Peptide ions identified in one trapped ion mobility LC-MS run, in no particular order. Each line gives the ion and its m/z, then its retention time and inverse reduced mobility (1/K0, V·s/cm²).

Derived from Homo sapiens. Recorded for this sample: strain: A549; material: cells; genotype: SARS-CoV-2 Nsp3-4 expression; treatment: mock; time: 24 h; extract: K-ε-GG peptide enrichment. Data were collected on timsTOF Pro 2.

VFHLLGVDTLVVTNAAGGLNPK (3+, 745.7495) RT 45.5 min; 1/K0 = 0.897
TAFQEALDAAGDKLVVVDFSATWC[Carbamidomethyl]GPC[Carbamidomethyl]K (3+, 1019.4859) RT 50.0 min; 1/K0 = 1.008
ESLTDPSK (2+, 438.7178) RT 19.1 min; 1/K0 = 0.750
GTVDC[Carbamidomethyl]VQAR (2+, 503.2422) RT 18.3 min; 1/K0 = 0.776
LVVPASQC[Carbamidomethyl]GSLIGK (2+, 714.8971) RT 33.3 min; 1/K0 = 0.956